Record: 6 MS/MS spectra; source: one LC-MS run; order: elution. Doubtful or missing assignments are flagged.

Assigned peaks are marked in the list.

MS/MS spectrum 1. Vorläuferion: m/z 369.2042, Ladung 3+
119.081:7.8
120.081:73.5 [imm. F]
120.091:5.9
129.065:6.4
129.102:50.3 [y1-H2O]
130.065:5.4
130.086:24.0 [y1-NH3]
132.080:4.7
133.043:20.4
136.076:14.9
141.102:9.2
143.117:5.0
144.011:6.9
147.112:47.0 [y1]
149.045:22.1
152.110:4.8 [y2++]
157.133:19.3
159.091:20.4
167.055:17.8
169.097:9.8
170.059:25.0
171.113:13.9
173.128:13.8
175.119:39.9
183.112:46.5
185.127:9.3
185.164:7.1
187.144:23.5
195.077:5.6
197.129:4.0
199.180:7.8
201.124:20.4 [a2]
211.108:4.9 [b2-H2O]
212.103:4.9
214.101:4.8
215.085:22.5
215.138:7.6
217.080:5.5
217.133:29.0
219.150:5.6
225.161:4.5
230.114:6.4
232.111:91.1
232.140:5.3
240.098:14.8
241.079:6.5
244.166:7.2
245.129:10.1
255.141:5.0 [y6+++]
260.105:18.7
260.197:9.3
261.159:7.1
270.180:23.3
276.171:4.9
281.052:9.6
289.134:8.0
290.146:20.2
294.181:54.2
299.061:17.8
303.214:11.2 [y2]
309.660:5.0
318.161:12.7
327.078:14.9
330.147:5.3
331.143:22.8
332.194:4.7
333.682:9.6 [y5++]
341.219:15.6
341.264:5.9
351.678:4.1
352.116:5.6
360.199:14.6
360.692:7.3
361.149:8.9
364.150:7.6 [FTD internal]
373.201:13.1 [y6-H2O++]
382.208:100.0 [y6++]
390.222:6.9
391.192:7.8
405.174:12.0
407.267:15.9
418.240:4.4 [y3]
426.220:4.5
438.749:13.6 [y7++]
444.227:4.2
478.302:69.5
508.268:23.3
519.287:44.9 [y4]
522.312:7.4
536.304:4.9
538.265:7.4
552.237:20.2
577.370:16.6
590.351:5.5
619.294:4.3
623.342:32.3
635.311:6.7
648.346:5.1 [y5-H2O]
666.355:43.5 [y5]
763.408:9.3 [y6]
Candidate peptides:
1) EVLPFTDRK at M+1 - secure
Mods: none
Chemical formula: C50H81N13O15
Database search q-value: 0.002
Taxon: Cricetulus griseus
Residues whose order the peaks leave open: E1-V2

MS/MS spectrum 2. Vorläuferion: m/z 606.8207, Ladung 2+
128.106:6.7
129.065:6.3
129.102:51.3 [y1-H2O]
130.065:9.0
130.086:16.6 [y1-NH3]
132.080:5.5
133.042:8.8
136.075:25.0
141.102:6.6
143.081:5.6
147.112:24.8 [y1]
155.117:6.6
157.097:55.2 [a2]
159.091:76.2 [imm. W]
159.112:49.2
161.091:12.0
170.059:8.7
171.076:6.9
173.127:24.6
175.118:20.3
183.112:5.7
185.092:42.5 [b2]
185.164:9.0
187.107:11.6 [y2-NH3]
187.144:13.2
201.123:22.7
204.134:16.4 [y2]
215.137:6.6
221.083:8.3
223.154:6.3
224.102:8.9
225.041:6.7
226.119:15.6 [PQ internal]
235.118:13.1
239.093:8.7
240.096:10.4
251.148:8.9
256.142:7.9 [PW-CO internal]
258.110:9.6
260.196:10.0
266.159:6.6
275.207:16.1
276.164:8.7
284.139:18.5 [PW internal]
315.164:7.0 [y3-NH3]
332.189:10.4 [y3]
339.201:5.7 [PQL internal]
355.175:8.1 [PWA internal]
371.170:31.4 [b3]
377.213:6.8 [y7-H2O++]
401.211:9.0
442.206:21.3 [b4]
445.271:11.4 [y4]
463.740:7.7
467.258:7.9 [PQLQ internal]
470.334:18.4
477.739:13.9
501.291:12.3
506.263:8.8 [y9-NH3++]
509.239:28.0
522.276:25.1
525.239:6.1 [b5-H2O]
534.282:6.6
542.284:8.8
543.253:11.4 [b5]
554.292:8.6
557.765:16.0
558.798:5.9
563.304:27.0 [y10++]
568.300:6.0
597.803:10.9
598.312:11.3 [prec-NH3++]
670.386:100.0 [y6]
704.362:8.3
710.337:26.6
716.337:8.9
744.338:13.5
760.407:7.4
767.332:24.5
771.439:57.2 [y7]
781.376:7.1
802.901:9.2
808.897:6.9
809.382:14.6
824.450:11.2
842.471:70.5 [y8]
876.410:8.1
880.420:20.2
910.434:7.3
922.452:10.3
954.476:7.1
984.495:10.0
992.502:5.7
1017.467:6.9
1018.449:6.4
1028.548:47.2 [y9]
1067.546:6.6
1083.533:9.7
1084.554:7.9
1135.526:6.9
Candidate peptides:
1) SPWATPQLQGK - secure
Mods: none
Chemical formula: C55H85N15O16
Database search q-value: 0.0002
Taxon: Cricetulus griseus
Residues whose order the peaks leave open: P6-Q7

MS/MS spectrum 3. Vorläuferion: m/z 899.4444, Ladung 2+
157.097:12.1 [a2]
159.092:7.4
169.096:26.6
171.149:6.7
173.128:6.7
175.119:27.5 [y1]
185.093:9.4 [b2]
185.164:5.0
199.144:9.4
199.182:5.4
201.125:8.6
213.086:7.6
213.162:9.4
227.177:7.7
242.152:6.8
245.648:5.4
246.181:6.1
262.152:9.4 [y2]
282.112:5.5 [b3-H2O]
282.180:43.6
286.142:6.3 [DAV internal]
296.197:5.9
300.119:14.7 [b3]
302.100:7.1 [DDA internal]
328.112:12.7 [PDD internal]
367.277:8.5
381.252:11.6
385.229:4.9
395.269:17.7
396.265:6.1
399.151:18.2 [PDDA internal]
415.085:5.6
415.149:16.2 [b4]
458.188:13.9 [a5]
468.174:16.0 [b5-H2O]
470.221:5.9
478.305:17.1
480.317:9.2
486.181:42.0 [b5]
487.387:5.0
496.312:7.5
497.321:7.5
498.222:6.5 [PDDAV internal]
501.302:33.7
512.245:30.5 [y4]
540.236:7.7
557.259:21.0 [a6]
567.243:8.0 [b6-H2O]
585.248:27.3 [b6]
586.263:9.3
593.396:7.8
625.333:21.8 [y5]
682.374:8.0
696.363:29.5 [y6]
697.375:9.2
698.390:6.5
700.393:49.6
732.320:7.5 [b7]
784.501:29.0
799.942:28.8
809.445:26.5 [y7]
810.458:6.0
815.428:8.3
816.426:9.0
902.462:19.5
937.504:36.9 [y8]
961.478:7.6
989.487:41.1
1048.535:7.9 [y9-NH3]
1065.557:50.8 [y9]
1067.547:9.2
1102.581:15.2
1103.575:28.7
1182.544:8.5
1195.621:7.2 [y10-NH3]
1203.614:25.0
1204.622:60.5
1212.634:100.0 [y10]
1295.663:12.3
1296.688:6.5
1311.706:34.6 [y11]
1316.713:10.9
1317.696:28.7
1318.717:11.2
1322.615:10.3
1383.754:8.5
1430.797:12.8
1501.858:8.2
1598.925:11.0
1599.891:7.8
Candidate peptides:
1) SPDDAVFQQIALSYSR at M+1 - secure
Mods: none
Chemical formula: C79H121N21O27
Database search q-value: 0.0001
Residues whose order the peaks leave open: S1-P2, S13-Y14

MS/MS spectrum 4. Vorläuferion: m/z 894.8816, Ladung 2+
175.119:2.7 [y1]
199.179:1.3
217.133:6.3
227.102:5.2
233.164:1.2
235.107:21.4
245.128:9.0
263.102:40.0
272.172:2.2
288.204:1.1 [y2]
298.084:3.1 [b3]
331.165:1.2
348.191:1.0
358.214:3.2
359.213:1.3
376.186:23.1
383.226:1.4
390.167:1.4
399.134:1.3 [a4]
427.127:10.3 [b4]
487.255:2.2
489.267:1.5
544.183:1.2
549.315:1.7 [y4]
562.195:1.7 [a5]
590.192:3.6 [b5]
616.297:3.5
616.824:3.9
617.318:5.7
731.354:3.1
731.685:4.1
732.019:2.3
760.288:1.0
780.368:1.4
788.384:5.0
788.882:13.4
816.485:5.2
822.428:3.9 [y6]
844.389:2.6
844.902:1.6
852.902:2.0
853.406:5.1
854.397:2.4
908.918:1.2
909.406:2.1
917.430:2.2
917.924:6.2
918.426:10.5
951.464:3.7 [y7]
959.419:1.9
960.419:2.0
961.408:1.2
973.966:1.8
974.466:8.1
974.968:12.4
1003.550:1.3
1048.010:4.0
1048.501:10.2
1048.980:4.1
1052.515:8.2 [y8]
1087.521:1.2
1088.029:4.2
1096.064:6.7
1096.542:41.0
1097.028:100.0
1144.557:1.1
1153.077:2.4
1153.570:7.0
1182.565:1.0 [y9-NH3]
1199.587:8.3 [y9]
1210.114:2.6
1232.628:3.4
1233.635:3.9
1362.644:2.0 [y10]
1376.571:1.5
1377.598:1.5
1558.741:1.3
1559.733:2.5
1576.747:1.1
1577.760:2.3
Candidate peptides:
1) C[+39.9949]GPEYFTEC[+57.0215]LNFIR - uncertain

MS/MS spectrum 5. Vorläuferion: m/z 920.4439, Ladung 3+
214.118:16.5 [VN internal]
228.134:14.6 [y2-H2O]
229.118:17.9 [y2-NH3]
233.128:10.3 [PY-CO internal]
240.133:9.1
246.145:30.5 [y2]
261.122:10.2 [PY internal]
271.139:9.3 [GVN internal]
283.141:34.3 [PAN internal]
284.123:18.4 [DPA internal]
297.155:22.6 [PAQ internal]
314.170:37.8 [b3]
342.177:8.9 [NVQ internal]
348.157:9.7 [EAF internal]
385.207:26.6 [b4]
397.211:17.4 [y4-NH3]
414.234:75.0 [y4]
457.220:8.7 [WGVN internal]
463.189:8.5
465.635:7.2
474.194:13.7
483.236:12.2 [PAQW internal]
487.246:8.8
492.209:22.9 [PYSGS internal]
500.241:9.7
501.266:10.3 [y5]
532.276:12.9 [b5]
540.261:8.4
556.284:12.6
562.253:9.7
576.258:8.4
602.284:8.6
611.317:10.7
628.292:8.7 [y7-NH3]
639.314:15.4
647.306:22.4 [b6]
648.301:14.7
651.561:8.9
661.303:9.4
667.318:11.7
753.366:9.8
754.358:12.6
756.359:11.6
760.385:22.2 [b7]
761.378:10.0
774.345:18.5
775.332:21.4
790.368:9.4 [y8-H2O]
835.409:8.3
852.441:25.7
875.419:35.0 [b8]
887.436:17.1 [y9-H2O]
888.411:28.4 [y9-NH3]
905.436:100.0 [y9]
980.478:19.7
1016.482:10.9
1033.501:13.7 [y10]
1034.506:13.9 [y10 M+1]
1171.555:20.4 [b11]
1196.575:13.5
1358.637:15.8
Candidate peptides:
1) ALEAFDLDPAQWGVNVQPYSGSPANL - probable
Mods: none
Chemical formula: C125H183N31O40
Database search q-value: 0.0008
Taxon: Cricetulus griseus
Residues whose order the peaks leave open: A1-E3, P9-Q11, W12-V16, P18-G21, P23-A24, N25-L26

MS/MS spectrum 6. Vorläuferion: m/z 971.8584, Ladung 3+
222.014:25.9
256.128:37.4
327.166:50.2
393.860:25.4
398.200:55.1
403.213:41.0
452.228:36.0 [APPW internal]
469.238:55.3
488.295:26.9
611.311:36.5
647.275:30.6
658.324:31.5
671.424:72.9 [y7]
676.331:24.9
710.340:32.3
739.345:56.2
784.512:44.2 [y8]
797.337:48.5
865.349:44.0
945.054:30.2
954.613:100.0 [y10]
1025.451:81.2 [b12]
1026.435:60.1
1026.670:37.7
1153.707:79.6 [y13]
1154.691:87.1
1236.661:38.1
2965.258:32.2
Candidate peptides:
1) VEPGGGAAEEGAPPWALGLGAAGLLALAAVAR at M+1 - uncertain

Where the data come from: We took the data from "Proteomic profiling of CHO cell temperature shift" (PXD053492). The specimen is from Cricetulus griseus. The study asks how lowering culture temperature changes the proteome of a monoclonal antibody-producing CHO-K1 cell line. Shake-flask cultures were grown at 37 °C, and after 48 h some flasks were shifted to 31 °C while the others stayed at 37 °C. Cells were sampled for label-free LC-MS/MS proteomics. Experimental condition: strain: CHO-K1 (monoclonal antibody producing); material: cells; medium: SFM-II; treatment: 37 °C (no shift). Proteolysis: trypsin. Fragment spectra were generated by HCD and measured on Orbitrap Eclipse.